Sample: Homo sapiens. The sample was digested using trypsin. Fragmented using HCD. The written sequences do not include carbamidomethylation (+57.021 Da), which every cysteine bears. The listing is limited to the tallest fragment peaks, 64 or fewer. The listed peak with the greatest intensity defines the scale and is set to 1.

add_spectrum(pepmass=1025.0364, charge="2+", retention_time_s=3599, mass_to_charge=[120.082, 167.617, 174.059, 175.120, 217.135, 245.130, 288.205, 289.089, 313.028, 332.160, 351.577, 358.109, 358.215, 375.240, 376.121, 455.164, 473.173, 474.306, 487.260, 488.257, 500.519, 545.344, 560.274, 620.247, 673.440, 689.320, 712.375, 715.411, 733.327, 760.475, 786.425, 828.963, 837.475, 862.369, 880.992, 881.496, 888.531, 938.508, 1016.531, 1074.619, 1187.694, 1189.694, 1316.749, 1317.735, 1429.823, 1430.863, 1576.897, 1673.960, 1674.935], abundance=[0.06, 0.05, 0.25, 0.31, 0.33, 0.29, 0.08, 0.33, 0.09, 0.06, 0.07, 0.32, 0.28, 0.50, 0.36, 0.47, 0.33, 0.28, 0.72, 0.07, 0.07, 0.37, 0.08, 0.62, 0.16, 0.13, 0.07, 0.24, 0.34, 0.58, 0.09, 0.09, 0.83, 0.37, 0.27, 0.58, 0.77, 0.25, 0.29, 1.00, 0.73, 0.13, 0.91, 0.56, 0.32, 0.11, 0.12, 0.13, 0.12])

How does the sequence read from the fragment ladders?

The precursor m/z of 1025.0364 at charge 2+ translates to a neutral mass of 2048.058 Da.

Starting from water plus a proton (19.018), the y series reads from the C-terminus:
y1 175.120: +156.102 = R
y2 288.205: +113.085 = L/I
y3 375.240: +87.035 = S
y4 474.306: +99.066 = V
y5 545.344: +71.038 = A
y6 673.440: +128.096 = K
y7 760.475: +87.035 = S
y8 888.531: +128.056 = Q
y9 1074.619: +186.088 = W
y10 1187.694: +113.075 = L/I
y11 1316.749: +129.055 = E
y12 1429.823: +113.074 = L/I
y13 1576.897: +147.074 = F
y14 1673.960: +97.063 = P
Subtract the last y ion from the whole peptide (MH+): 375.11 = a gap, not read here

b series, N-terminal residue first, counted from a proton (1.007):
b1 174.059: +173.052 = M with the terminal +42.01
b2 289.089: +115.030 = D
b3 376.121: +87.032 = S
b4 473.173: +97.052 = P
b5 620.247: +147.074 = F
b6 733.327: +113.080 = L/I
b7 862.369: +129.042 = E

Sequence matched: (+42.01)-MDSPFLELWQSKAVSIR (theoretical mass 2048.040 Da). Telling L from I takes more than these masses.

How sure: very high
Fragment matches: {"120.08": "imm. F", "174.06": "b1", "175.12": "y1", "217.14": "internal-PF-CO", "245.13": "internal-PF", "288.21": "y2", "289.09": "b2", "332.16": "internal-SPF", "358.11": "b3-H2O", "358.22": "y3-NH3", "375.24": "y3", "376.12": "b3", "455.16": "b4-H2O", "473.17": "b4", "474.31": "y4", "487.26": "internal-PFLE", "545.34": "y5", "620.25": "b5", "673.44": "y6", "715.41": "y12²⁺", "733.33": "b6", "760.48": "y7", "786.43": "internal-PFLELW", "828.96": "y14-NH3²⁺", "837.48": "y14²⁺", "862.37": "b7", "880.99": "y15²⁺", "888.53": "y8", "938.51": "y16²⁺", "1016.53": "p-NH3²⁺", "1074.62": "y9", "1187.69": "y10", "1316.75": "y11", "1429.82": "y12", "1576.90": "y13", "1673.96": "y14"}